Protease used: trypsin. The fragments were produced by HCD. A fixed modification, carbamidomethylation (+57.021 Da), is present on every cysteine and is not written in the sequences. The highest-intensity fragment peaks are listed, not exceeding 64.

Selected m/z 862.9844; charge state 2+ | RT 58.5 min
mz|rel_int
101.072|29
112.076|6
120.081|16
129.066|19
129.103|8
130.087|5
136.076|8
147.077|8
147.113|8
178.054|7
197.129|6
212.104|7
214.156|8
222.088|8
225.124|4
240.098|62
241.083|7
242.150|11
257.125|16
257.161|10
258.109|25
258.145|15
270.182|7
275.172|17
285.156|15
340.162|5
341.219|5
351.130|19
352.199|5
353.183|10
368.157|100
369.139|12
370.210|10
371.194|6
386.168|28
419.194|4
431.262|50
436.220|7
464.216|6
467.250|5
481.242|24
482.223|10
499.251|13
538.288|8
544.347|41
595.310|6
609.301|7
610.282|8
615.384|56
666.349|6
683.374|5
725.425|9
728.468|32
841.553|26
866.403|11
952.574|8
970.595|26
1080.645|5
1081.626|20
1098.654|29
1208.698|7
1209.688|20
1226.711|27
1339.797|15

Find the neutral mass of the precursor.
Subtract 1.00728 from the m/z and multiply the result by 2: 1723.954 Da.

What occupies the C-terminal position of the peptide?
That is lysine (K).

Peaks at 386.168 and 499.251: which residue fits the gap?
That is a gap of 113.083, so it matches leucine or isoleucine (L/I) (residue mass 113.084).

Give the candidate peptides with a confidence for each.
EQQLQQELLALK(fo)QK
Confidence in the match: 90%

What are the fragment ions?
368.157 b3-H2O
240.098 b2-H2O
615.384 y5
431.262 y3
544.347 y4
728.468 y6
1098.654 y9
101.072 immonium Q
386.168 b3
1226.711 y10
841.553 y7
970.595 y8
258.109 b2
481.242 b4-H2O
1081.626 y9-NH3
1209.688 y10-NH3
275.172 y2
257.125 internal QQ
258.145 y2-NH3
1339.797 y11
285.156 internal K(fo)Q
499.251 b4
369.139 b3-NH3
866.403 b7-H2O
242.150 internal QL
353.183 internal QEL-H2O
482.223 b4-NH3
370.210 internal QQL
257.161 y2-H2O
725.425 y12-H2O 2+
129.103 y1-H2O
147.113 y1
610.282 b5-NH3
214.156 internal QL-CO
270.182 internal LK(fo)
609.301 b5-H2O
241.083 b2-NH3
1208.698 y10-H2O
371.194 internal QEL
1080.645 y9-H2O
341.219 internal ALK(fo)
130.087 y1-NH3

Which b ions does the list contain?
b2, b3 and b4.

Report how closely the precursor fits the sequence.
m/z calculated: 862.9807. Resulting error: +4.3 ppm.